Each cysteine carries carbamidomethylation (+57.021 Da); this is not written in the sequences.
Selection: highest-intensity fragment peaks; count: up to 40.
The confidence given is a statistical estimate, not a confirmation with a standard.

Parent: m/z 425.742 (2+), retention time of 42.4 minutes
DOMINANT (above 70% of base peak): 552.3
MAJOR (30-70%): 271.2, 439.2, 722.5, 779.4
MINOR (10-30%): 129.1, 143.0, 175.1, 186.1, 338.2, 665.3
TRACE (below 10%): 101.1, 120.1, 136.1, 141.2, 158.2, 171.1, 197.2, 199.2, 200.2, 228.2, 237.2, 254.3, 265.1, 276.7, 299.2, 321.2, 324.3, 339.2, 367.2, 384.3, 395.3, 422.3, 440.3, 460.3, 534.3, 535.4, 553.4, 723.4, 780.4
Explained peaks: y1 (175.1), y2 (338.2), y3 (439.2), y4 (552.3), y4 2+ (276.7), y5 (665.3), y6 (722.5), y7 (779.4), b2 (129.1), b3 (186.1), b4 (299.2), y2-NH3 (321.2), y3-NH3 (422.3), y4-H2O (534.3), a2 (101.1), a4 (271.2), a5 (384.3), immonium Y (136.1), y3 M+1 (440.3), y4 M+1 (553.4), y6 M+1 (723.4), y7 M+1 (780.4)
Top hit: AGGLLTYR (confidence 0.99)
Calculated mass: 849.4709 Da | Share of listed intensity explained: 81% | Cleavages seen: 7 of 7 | Neutral mass: 849.469 Da

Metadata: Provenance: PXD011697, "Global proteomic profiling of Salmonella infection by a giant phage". Origin (species): Salmonella phage SPN3US. Experimental condition: material: cells; medium: M9CA medium with glucose. Proteolysis was carried out with trypsin. Recorded on Orbitrap Fusion Lumos. Expect fragment mass errors of up to 0.5 m/z.